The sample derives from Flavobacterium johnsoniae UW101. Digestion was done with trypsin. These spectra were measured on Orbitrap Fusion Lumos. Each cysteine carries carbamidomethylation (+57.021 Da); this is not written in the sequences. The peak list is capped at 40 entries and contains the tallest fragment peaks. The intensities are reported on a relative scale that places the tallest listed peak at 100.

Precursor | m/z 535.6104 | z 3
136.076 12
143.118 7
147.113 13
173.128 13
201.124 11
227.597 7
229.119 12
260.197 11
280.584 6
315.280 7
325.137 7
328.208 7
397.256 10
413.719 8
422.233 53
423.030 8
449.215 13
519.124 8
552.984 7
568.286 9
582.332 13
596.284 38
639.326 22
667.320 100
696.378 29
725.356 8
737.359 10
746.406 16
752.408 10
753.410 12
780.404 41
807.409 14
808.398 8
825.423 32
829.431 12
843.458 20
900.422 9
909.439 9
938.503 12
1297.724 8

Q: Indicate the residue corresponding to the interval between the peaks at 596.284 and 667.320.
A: The difference is 71.036, which corresponds to alanine (A), residue mass 71.037.

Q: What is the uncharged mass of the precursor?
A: 1603.809 Da [(m/z − 1.00728) × 3].

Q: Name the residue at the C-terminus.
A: Lysine, symbol K.

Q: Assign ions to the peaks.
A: 147.113 y1 | 260.197 y2 | 397.256 y3 | 582.332 y5 | 696.378 y6 | 825.423 y7 | 938.503 y8 | 449.215 b3 | 596.284 b4 | 667.320 b5 | 780.404 b6 | 909.439 b7 | 807.409 y7-H2O | 808.398 y7-NH3 | 568.286 a4 | 639.326 a5 | 752.408 a6 | 136.076 imm(Y)

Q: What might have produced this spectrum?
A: REYFALENGQHLK [99%]